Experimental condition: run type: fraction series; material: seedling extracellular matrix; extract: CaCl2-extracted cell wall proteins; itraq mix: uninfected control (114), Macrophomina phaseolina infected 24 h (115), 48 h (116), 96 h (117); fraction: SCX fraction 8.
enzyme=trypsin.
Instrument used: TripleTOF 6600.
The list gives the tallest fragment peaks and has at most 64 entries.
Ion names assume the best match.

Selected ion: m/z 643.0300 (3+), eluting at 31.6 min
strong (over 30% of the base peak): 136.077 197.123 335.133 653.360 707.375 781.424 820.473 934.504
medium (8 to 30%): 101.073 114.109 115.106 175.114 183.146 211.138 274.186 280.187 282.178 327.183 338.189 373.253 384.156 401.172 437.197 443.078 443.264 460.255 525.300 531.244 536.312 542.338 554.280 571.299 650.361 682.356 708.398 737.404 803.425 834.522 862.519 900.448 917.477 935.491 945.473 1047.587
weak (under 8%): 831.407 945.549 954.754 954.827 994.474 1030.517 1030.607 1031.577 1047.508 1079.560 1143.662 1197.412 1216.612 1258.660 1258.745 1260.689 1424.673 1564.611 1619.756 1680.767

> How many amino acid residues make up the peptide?
Length: 18 residues.

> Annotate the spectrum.
101.07 -> immonium Q, 136.08 -> immonium Y, 175.11 -> y1, 183.15 -> internal PI-28, 197.12 -> b2, 211.14 -> internal PI, 274.19 -> y2, 282.18 -> internal PIA, 335.13 -> internal GNY, 373.25 -> y3, 401.17 -> internal SGQQ, 525.30 -> b6, 536.31 -> y4, 650.36 -> y5, 653.36 -> b7, 707.38 -> y6, 781.42 -> b8, 803.43 -> y7-17, 820.47 -> y7, 917.48 -> y8-17, 934.50 -> y8, 1047.59 -> y9, 1260.69 -> b13-17

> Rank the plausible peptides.
- VPIASGQQVLNIGNYVVR | confident

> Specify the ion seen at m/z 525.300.
The ion observed at m/z 525.300 is b6. It represents the first 6 residues (VPIASG), charge 1+.